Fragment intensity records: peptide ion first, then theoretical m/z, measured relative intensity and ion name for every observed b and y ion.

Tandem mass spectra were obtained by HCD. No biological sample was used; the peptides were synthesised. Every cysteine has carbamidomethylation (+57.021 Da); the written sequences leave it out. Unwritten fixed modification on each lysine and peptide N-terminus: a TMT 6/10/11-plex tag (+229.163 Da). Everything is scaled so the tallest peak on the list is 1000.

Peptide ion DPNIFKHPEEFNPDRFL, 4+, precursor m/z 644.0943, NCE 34
655.885 = 1000 "b7++"
587.355 = 821 "b6++"
647.351 = 453 "y5"
556.293 = 411 "b3"
345.197 = 400 "b1"
555.972 = 242 "b10+++"
632.304 = 211 "y10++"
435.271 = 189 "y3"
512.957 = 168 "b9+++"
643.009 = 168 "b12+++"
1037.505 = 158 "y8"
761.394 = 147 "y6"
1263.600 = 147 "y10"
437.592 = 137 "b7+++"
908.462 = 137 "y7"
669.377 = 116 "b4"
1166.548 = 105 "y9"
743.727 = 95 "y16+++"
550.298 = 53 "y4"
604.994 = 53 "b11+++"
324.179 = 42 "y5++"
713.702 = 42 "b14+++"
879.462 = 42 "y12++"
442.250 = 32 "b2"
816.445 = 32 "b5"
132.102 = 21 "y1"
279.170 = 21 "y2"
469.943 = 21 "b8+++"
700.833 = 21 "y11++"
768.932 = 21 "b9++"
952.996 = 21 "y13++"
964.009 = 21 "b12++"
673.361 = 11 "y14+++"
1400.659 = 11 "y11"

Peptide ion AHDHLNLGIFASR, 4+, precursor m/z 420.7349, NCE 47
345.680 = 1000 "b4++"
553.293 = 930 "b3"
333.188 = 490 "y3"
175.119 = 380 "y1"
480.257 = 350 "y4"
301.207 = 230 "b1"
438.266 = 220 "b2"
262.151 = 210 "y2"
459.243 = 210 "b6++"
690.352 = 140 "b4"
402.222 = 120 "b5++"
277.150 = 110 "b3++"
219.637 = 70 "b2++"
306.498 = 30 "b6+++"
593.341 = 20 "y5"
650.362 = 10 "y6"

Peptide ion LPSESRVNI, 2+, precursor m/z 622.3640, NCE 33
343.254 = 1000 "b1"
901.474 = 640 "y8"
588.346 = 260 "y5"
656.382 = 260 "b4"
246.145 = 180 "y2"
450.261 = 150 "b6++"
556.817 = 120 "b8++"
132.102 = 40 "y1"
499.795 = 40 "b7++"
451.241 = 30 "y8++"
440.307 = 20 "b2"
527.339 = 20 "b3"
804.421 = 20 "y7"
743.414 = 10 "b5"

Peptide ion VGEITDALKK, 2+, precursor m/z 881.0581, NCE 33
844.461 = 1000 "b6"
917.655 = 910 "y4"
515.303 = 650 "b3"
329.239 = 640 "b1"
376.276 = 570 "y1"
693.424 = 330 "b9++"
1432.878 = 320 "y9"
628.387 = 310 "b4"
1133.729 = 290 "y6"
733.534 = 270 "y2"
716.942 = 210 "y9++"
1246.813 = 190 "y7"
915.498 = 170 "b7"
846.618 = 160 "y3"
729.434 = 130 "b5"
1032.682 = 130 "y5"
386.260 = 120 "b2"
623.910 = 120 "y7++"
1028.583 = 120 "b8"
1385.840 = 100 "b9"
567.368 = 80 "y6++"
1375.856 = 50 "y8"
516.845 = 40 "y5++"

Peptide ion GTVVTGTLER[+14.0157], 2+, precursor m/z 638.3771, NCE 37
189.135 = 1000 "y1"
487.308 = 400 "b3"
586.376 = 390 "b4"
845.493 = 290 "b7"
388.239 = 270 "b2"
744.445 = 180 "b6"
687.424 = 160 "b5"
287.192 = 150 "b1"
690.378 = 150 "y6"
789.446 = 140 "y7"
1087.620 = 130 "b9"
958.577 = 110 "b8"
589.330 = 90 "y5"
888.515 = 80 "y8"
989.563 = 60 "y9"
431.261 = 40 "y3"
318.177 = 30 "y2"
532.309 = 30 "y4"

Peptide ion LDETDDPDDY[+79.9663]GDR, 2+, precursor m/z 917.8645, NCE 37
917.304 = 1000 "y7"
918.425 = 900 "b6"
590.197 = 460 "y4"
175.119 = 450 "y1"
458.281 = 450 "b2"
705.224 = 360 "y5"
803.398 = 300 "b5"
343.254 = 200 "b1"
587.324 = 140 "b3"
1032.331 = 90 "y8"
1245.532 = 80 "b9"
688.371 = 70 "b4"
1130.505 = 70 "b8"
347.167 = 50 "y3"
290.146 = 30 "y2"
820.251 = 30 "y6"
1492.475 = 30 "y12"
1660.610 = 30 "b12"
1377.448 = 20 "y11"
1248.405 = 10 "y10"

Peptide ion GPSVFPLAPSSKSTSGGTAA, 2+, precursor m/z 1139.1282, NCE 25
717.413 = 1000 "b5"
998.587 = 690 "b8"
1279.669 = 610 "y12"
1094.604 = 590 "b19++"
570.345 = 510 "b4"
1560.843 = 440 "y15"
1059.086 = 380 "b18++"
927.550 = 270 "b7"
951.540 = 250 "b15++"
1350.706 = 220 "y13"
908.024 = 200 "b14++"
1008.552 = 190 "y9"
813.985 = 150 "b12++"
1707.911 = 150 "y16"
814.466 = 120 "b6"
980.051 = 120 "b16++"
287.192 = 90 "b1"
857.501 = 90 "b13++"
471.276 = 70 "b3"
854.459 = 70 "y16++"
780.925 = 60 "y15++"
1095.640 = 50 "b9"

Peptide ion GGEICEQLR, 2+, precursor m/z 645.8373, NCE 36
586.340 = 1000 "b4"
175.119 = 940 "y1"
473.256 = 780 "b3"
875.413 = 770 "b6"
1003.472 = 770 "b7"
746.370 = 570 "b5"
416.262 = 490 "y3"
818.419 = 400 "y6"
1116.556 = 340 "b8"
1004.483 = 280 "y8"
705.335 = 200 "y5"
287.192 = 140 "b1"
288.203 = 120 "y2"
545.304 = 100 "y4"
344.213 = 80 "b2"
947.461 = 40 "y7"

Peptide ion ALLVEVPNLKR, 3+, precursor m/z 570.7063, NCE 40
478.316 = 1000 "y6++"
755.486 = 540 "b5"
527.375 = 510 "b3"
414.291 = 370 "b2"
626.444 = 360 "b4"
301.207 = 330 "b1"
428.782 = 300 "y5++"
175.119 = 290 "y1"
856.557 = 240 "y5"
705.456 = 140 "y10++"
648.914 = 130 "y9++"
592.372 = 110 "y8++"
854.555 = 110 "b6"
768.500 = 80 "b10++"
323.234 = 70 "y3++"
1084.668 = 70 "y7"
542.837 = 60 "y7++"
1183.736 = 60 "y8"
955.625 = 50 "y6"
266.692 = 20 "y2++"
532.377 = 20 "y2"
645.461 = 20 "y3"
759.504 = 20 "y4"
1296.820 = 20 "y9"
380.256 = 10 "y4++"

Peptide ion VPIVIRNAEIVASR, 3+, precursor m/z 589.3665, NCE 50
329.239 = 1000 "b1"
175.119 = 590 "y1"
539.375 = 330 "b3"
638.444 = 150 "b4"
545.341 = 140 "y5"
333.188 = 120 "y3"
426.291 = 120 "b2"
611.379 = 120 "b9++"
432.257 = 100 "y4"
262.151 = 80 "y2"
859.463 = 80 "y8"
674.383 = 50 "y6"
745.420 = 50 "y7"
454.318 = 30 "b6++"
719.430 = 30 "y13++"
546.858 = 20 "b8++"
751.528 = 20 "b5"
614.362 = 10 "y11++"
667.922 = 10 "b10++"

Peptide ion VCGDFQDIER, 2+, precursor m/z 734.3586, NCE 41
175.119 = 1000 "y1"
661.318 = 970 "b4"
417.246 = 770 "y3"
807.400 = 450 "y6"
1051.472 = 370 "b7"
808.386 = 350 "b5"
329.239 = 300 "b1"
489.269 = 160 "b2"
304.162 = 130 "y2"
1139.479 = 110 "y9"
546.291 = 90 "b3"
532.273 = 80 "y4"
979.448 = 80 "y8"
936.445 = 60 "b6"
660.331 = 50 "y5"
922.427 = 20 "y7"